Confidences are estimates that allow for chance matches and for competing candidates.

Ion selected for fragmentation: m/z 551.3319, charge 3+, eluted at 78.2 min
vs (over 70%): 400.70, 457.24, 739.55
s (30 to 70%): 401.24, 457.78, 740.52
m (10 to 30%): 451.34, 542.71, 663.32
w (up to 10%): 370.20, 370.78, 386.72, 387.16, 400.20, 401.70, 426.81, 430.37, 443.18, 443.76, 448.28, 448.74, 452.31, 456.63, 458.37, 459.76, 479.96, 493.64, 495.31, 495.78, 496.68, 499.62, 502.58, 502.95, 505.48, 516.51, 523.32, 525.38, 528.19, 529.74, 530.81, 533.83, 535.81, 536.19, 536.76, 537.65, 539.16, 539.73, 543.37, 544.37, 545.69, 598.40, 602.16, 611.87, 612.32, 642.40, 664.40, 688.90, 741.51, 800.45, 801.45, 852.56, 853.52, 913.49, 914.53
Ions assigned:
400.70  b5²⁺
430.37  y4
448.28  b6-H2O²⁺
457.24  b6²⁺
543.37  y5
642.40  y6
663.32  b4
664.40  b4 M+1
739.55  y7 or b12²⁺
800.45  b5
801.45  b5 M+1
852.56  y8
913.49  b6
Assignment: (tmtpro)-AATDHLPVLAALR
Certainty: 98%
Alternatives: none
Modified residues: a TMTpro tag on the N-terminus | Elemental formula: C68[13C]7H127N19[15N]2O20 | Monoisotopic mass: 1650.9742 Da | Explained intensity: 46%

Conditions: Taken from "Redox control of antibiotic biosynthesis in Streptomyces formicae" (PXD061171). The sample originates from Streptomyces formicae. The protease used was trypsin. The instrument was Orbitrap Eclipse, and the fragmentation method was CID. Low-resolution MS/MS; allow 0.5 m/z on fragment masses.